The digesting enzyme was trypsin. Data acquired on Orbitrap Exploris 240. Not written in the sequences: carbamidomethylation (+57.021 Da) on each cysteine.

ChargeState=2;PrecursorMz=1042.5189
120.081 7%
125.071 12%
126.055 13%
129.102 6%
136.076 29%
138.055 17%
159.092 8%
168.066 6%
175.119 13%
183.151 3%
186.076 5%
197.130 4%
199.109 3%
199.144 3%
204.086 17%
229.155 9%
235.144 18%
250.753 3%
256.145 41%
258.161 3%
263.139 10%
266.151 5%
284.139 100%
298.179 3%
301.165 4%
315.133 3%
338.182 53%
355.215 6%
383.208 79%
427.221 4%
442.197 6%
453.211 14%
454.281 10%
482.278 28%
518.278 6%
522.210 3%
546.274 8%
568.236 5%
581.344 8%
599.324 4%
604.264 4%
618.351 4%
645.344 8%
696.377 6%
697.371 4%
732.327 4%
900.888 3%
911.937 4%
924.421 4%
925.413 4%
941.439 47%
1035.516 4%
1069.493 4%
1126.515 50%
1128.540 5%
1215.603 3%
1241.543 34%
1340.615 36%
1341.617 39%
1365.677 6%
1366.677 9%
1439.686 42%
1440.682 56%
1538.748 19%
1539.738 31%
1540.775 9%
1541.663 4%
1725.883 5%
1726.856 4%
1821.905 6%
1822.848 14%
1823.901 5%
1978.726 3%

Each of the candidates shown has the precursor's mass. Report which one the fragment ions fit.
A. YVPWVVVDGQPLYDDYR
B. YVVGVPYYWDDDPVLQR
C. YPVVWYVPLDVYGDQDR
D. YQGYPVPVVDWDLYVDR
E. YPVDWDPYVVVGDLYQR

A - YVPWVVVDGQPLYDDYR.

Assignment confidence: 90%
Matched peaks: 175.119: y1+ | 338.182: y2+ | 453.211: y3+ | 568.236: y4+ | 941.439: y7+ | 1069.493: y8+ | 1126.515: y9+ | 1241.543: y10+ | 1340.615: y11+ | 1439.686: y12+ | 1538.748: y13+ | 1821.905: y15+ | 263.139: b2+ | 546.274: b4+ | 645.344: b5+ | 924.421: y7-NH3+ | 235.144: a2+ | 518.278: a4+ | 383.208: internal VPW | 482.278: internal VPWV | 581.344: internal PWVVV | 604.264: internal PLYDD | 696.377: internal PWVVVD | 136.076: Y immonium | 159.092: W immonium | 1341.617: y11+ isotope | 1440.682: y12+ isotope | 1539.738: y13+ isotope